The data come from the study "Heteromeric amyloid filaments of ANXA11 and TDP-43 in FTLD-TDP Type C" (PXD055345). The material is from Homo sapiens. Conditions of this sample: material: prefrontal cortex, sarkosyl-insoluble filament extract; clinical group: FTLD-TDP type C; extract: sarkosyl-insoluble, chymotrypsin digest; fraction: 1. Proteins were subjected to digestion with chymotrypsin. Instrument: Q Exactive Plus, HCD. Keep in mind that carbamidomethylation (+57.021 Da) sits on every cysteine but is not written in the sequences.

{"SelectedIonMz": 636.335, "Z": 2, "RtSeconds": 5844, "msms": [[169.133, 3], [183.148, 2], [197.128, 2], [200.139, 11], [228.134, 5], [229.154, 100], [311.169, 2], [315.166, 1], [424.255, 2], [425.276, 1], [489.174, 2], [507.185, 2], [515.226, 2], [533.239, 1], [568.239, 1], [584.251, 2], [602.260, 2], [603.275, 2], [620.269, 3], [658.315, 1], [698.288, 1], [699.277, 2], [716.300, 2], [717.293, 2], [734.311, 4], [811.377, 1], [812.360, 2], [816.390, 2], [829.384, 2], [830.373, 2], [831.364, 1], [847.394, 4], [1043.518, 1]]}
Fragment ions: y2+ +PL at 229.15, y4+ +PV at 425.28, b2+ +NI at 228.13, b3+ +S at 315.17, b7+ at 603.28, b8+ +M at 734.31, b9+ +L at 847.39, b11+ +PV at 1043.52, b8-H2O+ at 716.30, b8-NH3+ at 717.29, b9-H2O+ at 829.38, b9-NH3+ at 830.37, a2+ at 200.14, int PV-CO at 169.13, int PV at 197.13
Suggested sequence: NISSGSGMLPVPL
Assignment confidence: firm
Mods: none
Monoisotopic mass: 1270.6591 Da
Bonds covered: 6 of 12
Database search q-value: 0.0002
Protein: Very-long-chain 3-oxoacyl-CoA reductase (HSD17B12, Q53GQ0)
Location: 186-198
Taxon: Homo sapiens
Precursor neutral mass: 1270.655 Da
Residues whose order the peaks leave open: N1-I2, S4-G7, P10-V11, P12-L13